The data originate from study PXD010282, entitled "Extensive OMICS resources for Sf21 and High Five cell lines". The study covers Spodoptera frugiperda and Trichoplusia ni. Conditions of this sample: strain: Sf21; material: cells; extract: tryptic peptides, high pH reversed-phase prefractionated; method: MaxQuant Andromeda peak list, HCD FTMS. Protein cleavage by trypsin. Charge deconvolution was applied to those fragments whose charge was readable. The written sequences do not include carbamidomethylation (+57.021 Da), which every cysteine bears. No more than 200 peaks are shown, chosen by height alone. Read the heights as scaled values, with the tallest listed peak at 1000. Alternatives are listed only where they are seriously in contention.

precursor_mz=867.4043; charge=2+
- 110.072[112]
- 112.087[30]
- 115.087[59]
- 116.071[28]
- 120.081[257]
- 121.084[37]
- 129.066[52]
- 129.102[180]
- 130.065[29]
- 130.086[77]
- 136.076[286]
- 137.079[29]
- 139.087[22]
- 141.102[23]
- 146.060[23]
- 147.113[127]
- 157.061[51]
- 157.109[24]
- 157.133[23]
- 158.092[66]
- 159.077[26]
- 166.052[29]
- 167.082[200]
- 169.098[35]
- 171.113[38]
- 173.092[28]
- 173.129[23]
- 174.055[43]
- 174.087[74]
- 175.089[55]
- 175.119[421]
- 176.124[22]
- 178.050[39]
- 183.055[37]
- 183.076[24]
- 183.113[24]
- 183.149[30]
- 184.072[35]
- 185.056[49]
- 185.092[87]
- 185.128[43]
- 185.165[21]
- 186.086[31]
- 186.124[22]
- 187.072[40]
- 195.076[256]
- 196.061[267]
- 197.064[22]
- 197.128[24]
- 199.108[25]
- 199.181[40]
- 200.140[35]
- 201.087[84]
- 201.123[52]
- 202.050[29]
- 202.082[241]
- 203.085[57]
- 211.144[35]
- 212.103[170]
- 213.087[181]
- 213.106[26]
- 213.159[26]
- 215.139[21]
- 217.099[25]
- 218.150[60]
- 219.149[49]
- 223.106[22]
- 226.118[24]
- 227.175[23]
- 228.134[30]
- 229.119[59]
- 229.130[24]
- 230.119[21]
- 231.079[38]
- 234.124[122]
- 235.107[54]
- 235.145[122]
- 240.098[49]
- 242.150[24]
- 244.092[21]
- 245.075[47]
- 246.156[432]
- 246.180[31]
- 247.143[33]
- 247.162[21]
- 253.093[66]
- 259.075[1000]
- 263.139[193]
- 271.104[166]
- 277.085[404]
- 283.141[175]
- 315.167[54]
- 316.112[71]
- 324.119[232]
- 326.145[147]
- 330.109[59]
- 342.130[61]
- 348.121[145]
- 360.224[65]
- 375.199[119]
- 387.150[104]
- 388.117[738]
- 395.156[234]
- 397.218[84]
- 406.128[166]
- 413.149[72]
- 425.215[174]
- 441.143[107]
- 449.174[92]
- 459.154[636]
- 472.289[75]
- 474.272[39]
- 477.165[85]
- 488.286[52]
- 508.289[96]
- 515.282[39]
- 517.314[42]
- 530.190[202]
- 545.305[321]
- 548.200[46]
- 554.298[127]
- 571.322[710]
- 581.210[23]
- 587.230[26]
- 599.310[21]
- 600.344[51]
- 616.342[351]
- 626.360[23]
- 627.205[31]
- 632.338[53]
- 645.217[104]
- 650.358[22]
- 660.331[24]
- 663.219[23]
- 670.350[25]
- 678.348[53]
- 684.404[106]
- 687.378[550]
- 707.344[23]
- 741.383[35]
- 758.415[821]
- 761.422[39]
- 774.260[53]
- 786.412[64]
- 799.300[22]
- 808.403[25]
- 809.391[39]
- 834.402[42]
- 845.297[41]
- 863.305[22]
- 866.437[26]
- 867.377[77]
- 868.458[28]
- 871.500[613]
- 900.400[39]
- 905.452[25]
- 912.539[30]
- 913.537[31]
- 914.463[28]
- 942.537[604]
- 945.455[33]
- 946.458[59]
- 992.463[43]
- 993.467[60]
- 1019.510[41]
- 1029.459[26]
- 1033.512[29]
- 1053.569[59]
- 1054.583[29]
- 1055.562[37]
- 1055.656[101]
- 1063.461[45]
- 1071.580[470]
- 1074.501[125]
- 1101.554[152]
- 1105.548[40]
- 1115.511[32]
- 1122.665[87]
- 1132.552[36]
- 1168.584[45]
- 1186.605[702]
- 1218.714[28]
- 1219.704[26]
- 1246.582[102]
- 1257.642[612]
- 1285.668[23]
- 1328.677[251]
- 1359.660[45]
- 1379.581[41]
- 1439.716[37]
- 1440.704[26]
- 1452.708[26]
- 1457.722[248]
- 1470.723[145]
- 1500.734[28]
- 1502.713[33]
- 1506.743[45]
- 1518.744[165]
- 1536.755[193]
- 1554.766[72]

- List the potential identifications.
  1) EM[+15.9949]EAADEALAAAGLEAR	99%

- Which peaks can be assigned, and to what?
  175.119: y1
246.156: y2
375.199: y3
488.286: y4
545.305: y5
616.342: y6
687.378: y7
758.415: y8
871.500: y9
942.537: y10
1071.580: y11
1186.605: y12
1257.642: y13
1328.677: y14
1457.722: y15
277.085: b2
406.128: b3
477.165: b4
548.200: b5
863.305: b8
157.109: y1-H2O
158.092: y1-NH3
229.130: y2-NH3
599.310: y6-NH3
670.350: y7-NH3
741.383: y8-NH3
1053.569: y11-H2O
1439.716: y15-H2O
213.087: b2-CH4SO
259.075: b2-H2O
342.130: b3-CH4SO
388.117: b3-H2O
459.154: b4-H2O
530.190: b5-H2O
645.217: b6-H2O
774.260: b7-H2O
845.297: b8-H2O
449.174: a4
129.066: internal AG
157.133: internal AL-CO
159.077: internal AD-CO
171.113: internal GL
173.092: internal EA-CO
183.076: internal EA-H2O
185.128: internal AL
187.072: internal AD
201.087: internal EA
242.150: internal AGL
245.075: internal DE
316.112: internal ADE
330.109: internal M[+15.9949]EA-H2O
348.121: internal M[+15.9949]EA
387.150: internal EAAD
112.087: immonium R-NH3
176.124: y1 isotope
247.162: y2 isotope

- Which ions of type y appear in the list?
  y1, y2, y3, y4, y5, y6, y7, y8, y9, y10, y11, y12, y13, y14 and y15.

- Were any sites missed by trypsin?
  None present.